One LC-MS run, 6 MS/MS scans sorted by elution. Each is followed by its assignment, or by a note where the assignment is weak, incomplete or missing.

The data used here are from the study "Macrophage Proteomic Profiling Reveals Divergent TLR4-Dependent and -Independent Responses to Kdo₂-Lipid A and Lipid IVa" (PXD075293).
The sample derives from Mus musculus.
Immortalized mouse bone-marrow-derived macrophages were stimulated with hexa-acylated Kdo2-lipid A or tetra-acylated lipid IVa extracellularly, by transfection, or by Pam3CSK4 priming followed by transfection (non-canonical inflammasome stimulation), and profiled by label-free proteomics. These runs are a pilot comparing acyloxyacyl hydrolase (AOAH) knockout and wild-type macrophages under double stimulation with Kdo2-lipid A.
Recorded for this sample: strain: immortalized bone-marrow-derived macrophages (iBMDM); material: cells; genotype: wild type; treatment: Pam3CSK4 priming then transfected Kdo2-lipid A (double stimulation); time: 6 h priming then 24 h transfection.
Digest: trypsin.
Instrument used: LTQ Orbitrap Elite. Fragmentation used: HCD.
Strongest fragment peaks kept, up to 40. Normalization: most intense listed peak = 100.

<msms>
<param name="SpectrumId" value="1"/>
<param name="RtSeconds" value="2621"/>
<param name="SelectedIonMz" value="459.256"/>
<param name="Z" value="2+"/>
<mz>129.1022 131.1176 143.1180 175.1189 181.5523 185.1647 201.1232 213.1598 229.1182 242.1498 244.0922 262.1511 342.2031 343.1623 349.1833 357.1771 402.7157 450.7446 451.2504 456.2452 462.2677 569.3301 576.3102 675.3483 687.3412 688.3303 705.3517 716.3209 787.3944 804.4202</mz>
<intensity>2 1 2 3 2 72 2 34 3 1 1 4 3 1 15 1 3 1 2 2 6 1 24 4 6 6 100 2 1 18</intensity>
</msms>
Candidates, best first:
  IVENLSSR	99%
Interpreted peaks: 705.3517 y6, 185.1647 a2, 213.1598 b2, 576.3102 y5, 804.4202 y7, 349.1833 y3, 462.2677 y4, 688.3303 y6-17, 687.3412 y6-18, 262.1511 y2, 229.1182 internal-VE, 402.7157 y7^2, 342.2031 b3, 175.1189 y1, 201.1232 internal-LS, 456.2452 b4, 244.0922 internal-EN, 450.7446 parent-17^2, 787.3944 y7-17, 343.1623 internal-VEN, 357.1771 internal-ENL, 569.3301 b5

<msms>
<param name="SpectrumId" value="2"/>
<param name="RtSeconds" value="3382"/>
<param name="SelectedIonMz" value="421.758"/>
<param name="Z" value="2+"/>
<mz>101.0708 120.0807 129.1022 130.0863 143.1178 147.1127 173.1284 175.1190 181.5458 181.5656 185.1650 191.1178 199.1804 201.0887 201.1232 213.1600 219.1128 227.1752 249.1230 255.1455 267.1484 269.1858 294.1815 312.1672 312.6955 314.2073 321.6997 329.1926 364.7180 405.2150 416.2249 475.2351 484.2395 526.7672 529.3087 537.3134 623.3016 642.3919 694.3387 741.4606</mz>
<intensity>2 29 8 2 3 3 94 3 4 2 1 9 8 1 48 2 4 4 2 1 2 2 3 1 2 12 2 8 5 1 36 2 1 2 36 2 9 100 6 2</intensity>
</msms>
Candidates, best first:
  TVLLSGPR	99%
Interpreted peaks: 642.3919 y6, 173.1284 a2, 201.1232 b2, 416.2249 y4, 529.3087 y5, 314.2073 b3, 199.1804 internal-LL-28, 329.1926 y3, 227.1752 internal-LL, 175.1190 y1, 312.6955 y6-18^2, 213.1600 internal-VL, 741.4606 y7, 321.6997 y6^2, 185.1650 internal-VL-28, 255.1455 y2-17, 312.1672 y3-17

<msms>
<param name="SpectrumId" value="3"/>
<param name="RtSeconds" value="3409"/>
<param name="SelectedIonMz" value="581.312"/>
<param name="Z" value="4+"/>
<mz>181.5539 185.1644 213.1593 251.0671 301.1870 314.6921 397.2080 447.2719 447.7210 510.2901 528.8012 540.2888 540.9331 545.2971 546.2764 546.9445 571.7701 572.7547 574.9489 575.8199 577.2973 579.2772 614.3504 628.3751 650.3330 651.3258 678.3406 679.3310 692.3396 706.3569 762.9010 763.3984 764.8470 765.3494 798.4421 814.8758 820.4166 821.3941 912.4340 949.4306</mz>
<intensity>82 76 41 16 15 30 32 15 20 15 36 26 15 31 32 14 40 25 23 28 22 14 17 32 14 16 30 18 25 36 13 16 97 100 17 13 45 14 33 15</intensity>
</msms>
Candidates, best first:
  VLAGQTLDINM[+15.9949]AGEPKPNRPK[+57.0215]	20%
  VLAGQTLDINM[+15.9949]AGEPK[+57.0215]PNRPK	15%
  another sequence or form	65%
Same sequence; the site is what is uncertain.
Interpreted peaks, taking the likeliest candidate: 185.1644 a2, 820.4166 y14^2, 213.1593 b2, 706.3569 y12^2, 575.8199 y10^2, 798.4421 b8, 763.3984 y13^2 M+1, 301.1870 y2, 447.2719 y7^2, 762.9010 y13^2

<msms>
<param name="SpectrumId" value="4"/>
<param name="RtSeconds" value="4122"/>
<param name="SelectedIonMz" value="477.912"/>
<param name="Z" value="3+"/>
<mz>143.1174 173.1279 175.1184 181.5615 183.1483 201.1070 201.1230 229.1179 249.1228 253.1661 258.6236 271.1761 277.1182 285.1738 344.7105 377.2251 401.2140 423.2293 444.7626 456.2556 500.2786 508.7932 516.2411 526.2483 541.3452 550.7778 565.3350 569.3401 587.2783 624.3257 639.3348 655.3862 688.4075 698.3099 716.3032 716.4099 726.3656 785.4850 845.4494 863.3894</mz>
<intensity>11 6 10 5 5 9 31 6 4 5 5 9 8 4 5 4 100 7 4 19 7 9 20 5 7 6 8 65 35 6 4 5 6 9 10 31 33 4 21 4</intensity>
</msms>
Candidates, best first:
  LRE[+57.0215]LFEADPER	50%
  [+57.0215]-LRELFEADPER	20%
  another sequence or form	30%
Same sequence; the site is what is uncertain.
Interpreted peaks, taking the likeliest candidate: 401.2140 y3, 569.3401 b4, 587.2783 y5, 716.4099 b5, 845.4494 b6, 516.2411 y4, 456.2556 b3, 175.1184 y1, 698.3099 y6-18, 277.1182 internal-FE, 423.2293 b6^2, 541.3452 a4, 253.1661 b2-17, 258.6236 y4^2, 863.3894 y7, 285.1738 b4^2, 249.1228 internal-FE-28

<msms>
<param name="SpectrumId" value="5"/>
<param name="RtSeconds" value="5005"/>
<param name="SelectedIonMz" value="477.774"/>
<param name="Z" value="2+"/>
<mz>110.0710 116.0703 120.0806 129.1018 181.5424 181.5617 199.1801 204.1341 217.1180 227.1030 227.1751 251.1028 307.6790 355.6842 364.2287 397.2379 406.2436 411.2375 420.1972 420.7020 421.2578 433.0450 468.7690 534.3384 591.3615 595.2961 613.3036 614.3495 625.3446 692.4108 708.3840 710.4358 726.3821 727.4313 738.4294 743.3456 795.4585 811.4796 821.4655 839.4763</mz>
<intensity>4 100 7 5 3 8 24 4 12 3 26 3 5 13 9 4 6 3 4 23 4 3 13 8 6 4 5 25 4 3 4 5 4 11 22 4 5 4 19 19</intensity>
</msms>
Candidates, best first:
  ILHGLGFTP	99%
Interpreted peaks: 116.0703 y1, 227.1751 b2, 199.1801 a2, 738.4294 b7, 821.4655 b8-18, 839.4763 b8, 355.6842 y7-18^2, 468.7690 parent-18^2, 217.1180 y2, 534.3384 b5, 120.0806 immonium F, 591.3615 b6, 710.4358 a7, 811.4796 a8, 421.2578 b4, 110.0710 immonium H, 411.2375 b8-18^2

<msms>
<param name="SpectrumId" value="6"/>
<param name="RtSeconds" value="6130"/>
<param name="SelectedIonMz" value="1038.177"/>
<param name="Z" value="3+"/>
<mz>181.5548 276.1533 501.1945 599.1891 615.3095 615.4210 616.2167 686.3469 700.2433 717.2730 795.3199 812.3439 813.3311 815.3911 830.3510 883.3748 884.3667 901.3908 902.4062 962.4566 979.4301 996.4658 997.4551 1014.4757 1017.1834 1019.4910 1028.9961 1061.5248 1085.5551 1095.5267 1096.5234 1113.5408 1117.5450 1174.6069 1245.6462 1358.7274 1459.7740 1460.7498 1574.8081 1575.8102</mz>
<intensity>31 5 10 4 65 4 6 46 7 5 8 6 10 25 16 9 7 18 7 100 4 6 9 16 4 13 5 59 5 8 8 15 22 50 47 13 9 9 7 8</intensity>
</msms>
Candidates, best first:
  VDYIM[+15.9949]QLPVPM[+15.9949]DAALNKEELLEYEEK	30%
  another sequence or form	70%
Interpreted peaks: 962.4566 y16-17^2, 1117.5450 y19^2, 1019.4910 y17^2, 1095.5267 b19^2, 276.1533 y2, 1085.5551 y19-64^2